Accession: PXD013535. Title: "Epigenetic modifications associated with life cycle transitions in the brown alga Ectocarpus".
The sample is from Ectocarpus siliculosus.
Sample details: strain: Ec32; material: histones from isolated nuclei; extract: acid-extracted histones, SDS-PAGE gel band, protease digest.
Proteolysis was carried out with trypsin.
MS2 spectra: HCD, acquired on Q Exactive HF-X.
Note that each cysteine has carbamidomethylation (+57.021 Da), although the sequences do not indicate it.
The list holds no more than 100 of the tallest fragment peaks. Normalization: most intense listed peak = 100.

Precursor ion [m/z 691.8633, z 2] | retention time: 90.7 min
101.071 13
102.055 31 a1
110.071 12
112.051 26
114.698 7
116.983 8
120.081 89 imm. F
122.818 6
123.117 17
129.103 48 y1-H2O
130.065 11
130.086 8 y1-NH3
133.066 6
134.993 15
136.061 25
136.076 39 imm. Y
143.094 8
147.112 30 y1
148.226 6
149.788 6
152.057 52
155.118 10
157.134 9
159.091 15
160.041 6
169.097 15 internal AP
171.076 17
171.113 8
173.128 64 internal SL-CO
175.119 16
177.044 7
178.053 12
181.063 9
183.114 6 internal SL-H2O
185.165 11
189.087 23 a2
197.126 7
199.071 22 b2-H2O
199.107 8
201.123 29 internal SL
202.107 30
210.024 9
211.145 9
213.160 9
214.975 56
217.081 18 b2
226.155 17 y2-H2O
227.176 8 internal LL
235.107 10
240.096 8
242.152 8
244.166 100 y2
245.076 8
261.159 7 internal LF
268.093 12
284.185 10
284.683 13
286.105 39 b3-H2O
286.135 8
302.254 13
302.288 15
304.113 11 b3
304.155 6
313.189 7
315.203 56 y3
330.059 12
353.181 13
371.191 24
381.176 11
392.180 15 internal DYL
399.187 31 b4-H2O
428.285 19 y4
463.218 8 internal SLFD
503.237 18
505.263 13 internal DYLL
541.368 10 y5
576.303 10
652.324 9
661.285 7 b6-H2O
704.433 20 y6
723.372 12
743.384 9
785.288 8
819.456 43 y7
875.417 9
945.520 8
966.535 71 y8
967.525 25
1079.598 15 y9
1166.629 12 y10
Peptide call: ESSLFDYLLAPK
Reliability: 99%
Alternatives: none found
Molecular formula: C65H99N13O20 | Calculated mass: 1381.7129 Da | Error: -0.6 ppm | Intensity explained: 55% | Source protein: Cytochrome c (CYC, D7FT78) | Protein's organism: Ectocarpus siliculosus | Neutral mass: 1381.712 Da | Termini: one end was not made by the enzyme | Stretches of unproven order: E1-S2